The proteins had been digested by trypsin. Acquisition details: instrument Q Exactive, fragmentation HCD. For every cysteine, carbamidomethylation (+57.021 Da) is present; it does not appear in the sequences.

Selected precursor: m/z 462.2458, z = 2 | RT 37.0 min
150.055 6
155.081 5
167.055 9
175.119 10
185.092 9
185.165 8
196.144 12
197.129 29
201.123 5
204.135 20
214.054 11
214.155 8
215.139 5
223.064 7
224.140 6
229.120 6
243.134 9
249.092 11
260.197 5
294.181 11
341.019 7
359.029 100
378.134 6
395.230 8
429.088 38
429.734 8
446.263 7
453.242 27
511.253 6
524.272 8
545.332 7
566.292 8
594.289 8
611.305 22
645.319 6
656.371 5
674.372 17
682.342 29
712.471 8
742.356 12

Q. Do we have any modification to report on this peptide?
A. Modifications to report: none.

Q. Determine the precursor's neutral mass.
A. The expression (m/z − 1.00728) × 2 evaluates to 922.477 Da.

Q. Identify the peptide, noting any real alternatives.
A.
- QLASETFK, confident, 99%

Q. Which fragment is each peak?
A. y6 682.34, prec-H2O(2+) 453.24, y5 611.31, y2 294.18, y4 524.27, a2 214.16, y3 395.23, b2-H2O 224.14, b5-H2O 511.25
Probable second peptide in the scan: TM(ox)EVLEGK (2+), giving y2 204.14, b2 249.09, b3 378.13, y4 446.26, y5 545.33, y6 674.37